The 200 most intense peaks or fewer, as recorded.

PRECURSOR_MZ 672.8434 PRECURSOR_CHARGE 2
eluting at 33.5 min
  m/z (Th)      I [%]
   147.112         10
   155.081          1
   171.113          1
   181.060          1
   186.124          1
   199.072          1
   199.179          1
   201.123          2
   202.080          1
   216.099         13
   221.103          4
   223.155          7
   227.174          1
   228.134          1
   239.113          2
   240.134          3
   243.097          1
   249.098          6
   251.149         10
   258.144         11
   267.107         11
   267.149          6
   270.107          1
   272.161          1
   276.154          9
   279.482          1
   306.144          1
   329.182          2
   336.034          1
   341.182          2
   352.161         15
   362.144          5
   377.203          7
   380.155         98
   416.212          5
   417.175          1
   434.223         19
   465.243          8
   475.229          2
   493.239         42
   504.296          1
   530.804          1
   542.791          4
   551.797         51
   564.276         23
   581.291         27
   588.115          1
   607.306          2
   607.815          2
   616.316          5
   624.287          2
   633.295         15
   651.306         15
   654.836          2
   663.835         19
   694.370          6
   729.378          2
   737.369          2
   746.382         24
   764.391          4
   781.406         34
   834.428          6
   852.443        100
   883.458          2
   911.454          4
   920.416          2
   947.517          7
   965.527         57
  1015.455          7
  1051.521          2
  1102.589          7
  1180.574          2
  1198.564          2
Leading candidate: [Acetyl]-AEHLASIFGTEK
Match confidence: high
Modified residues: acetylation on the N-terminus
Molecular formula: C60H93N15O20
Theoretical neutral mass: 1343.6721 Da
Mass error: +0.1 ppm
Explained intensity: 91%
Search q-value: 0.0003
Measured neutral mass: 1343.672 Da
Marked peaks: y1+ at 147.11, y2+ at 276.15, y3+ at 377.20, y4+ at 434.22, y5+ at 581.29, y6+ at 694.37, y7+ at 781.41, y8+ at 852.44, y9+ at 965.53, y10+ at 1102.59, y10++ at 551.80, y11++ at 616.32, b2+ at 243.10, b3+ at 380.16, b4+ at 493.24, b5+ at 564.28, b6+ at 651.31, b7+ at 764.39, b8+ at 911.45, b11+ at 1198.56, y2-H2O+ at 258.14, y4-H2O+ at 416.21, y8-H2O+ at 834.43, y9-H2O+ at 947.52, y10-H2O++ at 542.79, y11-H2O++ at 607.31, b3-H2O+ at 362.14, b4-H2O+ at 475.23, b6-H2O+ at 633.30, b7-H2O+ at 746.38, b10-H2O+ at 1051.52, a3+ at 352.16, a4+ at 465.24, a8+ at 883.46, precursor-H2O++ at 663.84, int SI at 201.12, int HL-CO at 223.16, int EH-CO at 239.11, int EH-H2O at 249.10, int HL at 251.15, int EH at 267.11, int LAS at 272.16, int FGT at 306.14

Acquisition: Sample origin: Arabidopsis thaliana. For digestion, trypsin was used.